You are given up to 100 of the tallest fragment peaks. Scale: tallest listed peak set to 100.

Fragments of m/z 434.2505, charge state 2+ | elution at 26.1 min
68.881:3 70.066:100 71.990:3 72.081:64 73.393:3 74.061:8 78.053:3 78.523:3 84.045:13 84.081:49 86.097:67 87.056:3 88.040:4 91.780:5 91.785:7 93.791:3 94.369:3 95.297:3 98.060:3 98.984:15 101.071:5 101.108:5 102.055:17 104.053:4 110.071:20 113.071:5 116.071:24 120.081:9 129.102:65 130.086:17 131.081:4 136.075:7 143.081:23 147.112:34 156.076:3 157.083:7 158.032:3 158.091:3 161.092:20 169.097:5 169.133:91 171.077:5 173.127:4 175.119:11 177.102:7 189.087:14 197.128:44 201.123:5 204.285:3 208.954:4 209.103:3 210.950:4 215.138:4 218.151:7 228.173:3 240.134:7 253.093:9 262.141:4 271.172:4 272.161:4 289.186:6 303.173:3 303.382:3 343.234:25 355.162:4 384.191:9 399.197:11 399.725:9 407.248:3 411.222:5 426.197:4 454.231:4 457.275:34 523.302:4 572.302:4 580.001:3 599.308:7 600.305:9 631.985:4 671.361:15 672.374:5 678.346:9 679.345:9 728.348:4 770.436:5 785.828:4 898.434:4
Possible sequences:
1. PVVDPAAAK (confidence 99%)
Error: +0.3 ppm
Species: Mus musculus
Neutral mass: 866.486 Da
Order not fixed by the main ion series: P5-A6
Annotated peaks:
ion	m/z
imm P	70.066
a2	169.133
y1-H2O	129.102
imm V	72.081
imm K-NH3	84.081
b2	197.128
y5	457.275
y1	147.112
int(AA)	143.081
y1-NH3	130.086
y2	218.151
int(PAA)	240.134
y3	289.186
b4	411.222
imm K	101.108
int(PA)	169.097
y2-NH3	201.123
y8	770.436
int(DPAA)	355.162
y3-NH3	272.161
imm D	88.040
y6	572.302

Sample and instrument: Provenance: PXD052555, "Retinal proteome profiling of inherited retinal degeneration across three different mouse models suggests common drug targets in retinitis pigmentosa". The origin of the sample is Mus musculus. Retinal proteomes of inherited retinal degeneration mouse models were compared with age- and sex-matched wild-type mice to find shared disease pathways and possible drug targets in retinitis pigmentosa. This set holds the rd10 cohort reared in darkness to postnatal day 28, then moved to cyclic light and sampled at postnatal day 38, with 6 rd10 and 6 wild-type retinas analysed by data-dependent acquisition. The sample: material: retina; genotype: wild type; health: healthy; time: postnatal day 38; setting: dark rearing to postnatal day 28, then cyclic light rearing for 9 days; sex: male. Enzyme: trypsin. Fragment spectra were generated by HCD and measured on Q Exactive.